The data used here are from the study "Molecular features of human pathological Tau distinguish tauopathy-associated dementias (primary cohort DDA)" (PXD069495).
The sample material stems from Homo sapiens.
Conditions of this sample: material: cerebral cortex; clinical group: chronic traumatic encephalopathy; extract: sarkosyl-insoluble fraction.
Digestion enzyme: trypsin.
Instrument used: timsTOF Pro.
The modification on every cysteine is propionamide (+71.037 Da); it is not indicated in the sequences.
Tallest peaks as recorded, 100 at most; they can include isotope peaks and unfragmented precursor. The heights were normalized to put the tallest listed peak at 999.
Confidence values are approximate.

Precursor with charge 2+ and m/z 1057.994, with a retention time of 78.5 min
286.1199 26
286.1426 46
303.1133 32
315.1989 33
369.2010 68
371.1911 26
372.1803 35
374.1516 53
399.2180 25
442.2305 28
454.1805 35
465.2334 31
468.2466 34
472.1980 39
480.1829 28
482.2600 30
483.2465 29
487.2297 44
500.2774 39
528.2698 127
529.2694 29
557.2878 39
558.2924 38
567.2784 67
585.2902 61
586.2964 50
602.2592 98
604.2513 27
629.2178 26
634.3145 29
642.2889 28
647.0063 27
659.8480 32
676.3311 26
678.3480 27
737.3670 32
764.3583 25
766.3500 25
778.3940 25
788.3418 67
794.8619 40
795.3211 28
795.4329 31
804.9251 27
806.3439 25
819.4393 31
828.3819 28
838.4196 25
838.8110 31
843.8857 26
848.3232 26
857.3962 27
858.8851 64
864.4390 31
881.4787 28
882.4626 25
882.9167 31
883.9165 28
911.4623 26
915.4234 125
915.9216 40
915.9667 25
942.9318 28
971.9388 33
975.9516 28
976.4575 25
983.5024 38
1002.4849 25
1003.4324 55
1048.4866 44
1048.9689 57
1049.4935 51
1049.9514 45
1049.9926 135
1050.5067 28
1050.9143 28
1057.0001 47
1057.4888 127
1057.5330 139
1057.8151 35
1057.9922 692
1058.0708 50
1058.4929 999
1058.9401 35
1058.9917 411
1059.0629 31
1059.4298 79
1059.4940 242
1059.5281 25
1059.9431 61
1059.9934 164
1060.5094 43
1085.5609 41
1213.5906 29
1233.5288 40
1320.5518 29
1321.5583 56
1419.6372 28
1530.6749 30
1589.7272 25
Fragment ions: 303.1133 = y2+; 374.1516 = y3+; 487.2297 = y4+; 602.2592 = y5+; 788.3418 = y6+; 1003.4324 = y8+; 1233.5288 = y10+; 1320.5518 = y11+; 1530.6749 = y13+; 858.8851 = y15++; 915.4234 = y16++; 286.1426 = b3+; 399.2180 = b4+; 528.2698 = b5+; 585.2902 = b6+; 795.4329 = b8+; 882.4626 = b9+; 983.5024 = b10+; 1213.5906 = b12+; 567.2784 = b6-H2O+; 864.4390 = b9-H2O+; 1048.9689 = precursor-H2O++; 1049.4935 = precursor-NH3++; 1057.9922 = precursor++; 372.1803 = int EIE; 529.2694 = b5+ isotope; 915.9216 = y16++ isotope; 1058.4929 = precursor++ isotope; 1058.9917 = precursor++ 2nd isotope; 1059.4940 = precursor++ 3rd isotope
Interpretation: GVEIEGPLSTETNWDIAHM(+15.99)
Certainty: 85%
Alternatives: GVEIEGPLSTETNWDIAH(+15.99)M (confidence 10%)
The site of the modification is ambiguous.
Molecular formula: C91H139N23O33S
Calculated monoisotopic mass: 2113.9626 Da
Explained intensity: 57%
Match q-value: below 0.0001
Protein match: Proteasome subunit beta type-4 (PSMB4, P28070)
Protein's organism: Homo sapiens
Neutral mass: 2113.973 Da
Specificity: one end was not made by the enzyme
Stretches of unproven order: G1-E3, P7-L8, H18-M19